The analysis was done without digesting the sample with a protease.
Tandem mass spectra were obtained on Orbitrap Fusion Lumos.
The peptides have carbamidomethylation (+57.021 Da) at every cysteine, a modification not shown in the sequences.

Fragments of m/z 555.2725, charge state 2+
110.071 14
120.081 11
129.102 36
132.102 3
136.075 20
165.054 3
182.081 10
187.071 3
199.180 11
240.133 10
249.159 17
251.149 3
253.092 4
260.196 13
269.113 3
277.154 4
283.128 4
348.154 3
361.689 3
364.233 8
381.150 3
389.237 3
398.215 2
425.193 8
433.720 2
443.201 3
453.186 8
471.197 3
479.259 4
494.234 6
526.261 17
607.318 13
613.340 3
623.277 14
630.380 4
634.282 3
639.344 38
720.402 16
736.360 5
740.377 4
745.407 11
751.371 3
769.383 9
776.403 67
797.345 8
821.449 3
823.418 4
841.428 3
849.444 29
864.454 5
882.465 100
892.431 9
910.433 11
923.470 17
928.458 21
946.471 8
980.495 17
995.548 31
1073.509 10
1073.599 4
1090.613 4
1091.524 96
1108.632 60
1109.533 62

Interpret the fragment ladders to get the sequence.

The precursor has m/z 555.2725 and charge 2+, which gives a neutral mass of 1108.530 Da.

y-ion ladder, read starting at the C-terminus, from H2O plus a proton (19.018):
y1 182.081: +163.063 = Y
y2 269.113: +87.032 = S
y4 526.261: +257.148 = perhaps E + K, or R + T (order unknown)
y5 639.344: +113.083 = L/I
y6 776.403: +137.059 = H
y7 923.470: +147.067 = F
y8 980.495: +57.025 = G
How far from the last y ion to MH+? 129.04 = E

The b ladder begins at 1.007 (a proton) and is read from the N-terminus:
b? 187.071: +186.064 = perhaps W, or A + D, or E + G (order unknown)
b? 471.197: +284.126 = perhaps F + H (order unknown)
b? 740.377: +269.180 = perhaps L/I + R (order unknown)
b? 841.428: +101.051 = T
b? 928.458: +87.030 = S
Mass difference, last b ion to MH+ minus H2O: 163.07 = Y

Across the two ladders, b 740.377 to the complement of y 526.261: 156.09 = R

With a calculated mass of 1108.530 Da, EGFHLRTSY is the matched peptide. Note that the steps do not separate L from I.

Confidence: 99%
Fragment annotation: 110.071: immonium H, 120.081: immonium F, 136.075: immonium Y, 182.081: y1, 187.071: b2, 269.113: y2, 361.689: b6-H2O(2+), 398.215: internal-FHL, 443.201: a4, 453.186: b4-H2O, 471.197: b4, 526.261: y4, 639.344: y5, 740.377: b6, 776.403: y6, 823.418: b7-H2O, 841.428: b7, 923.470: y7, 928.458: b8, 980.495: y8, 1109.533: precursor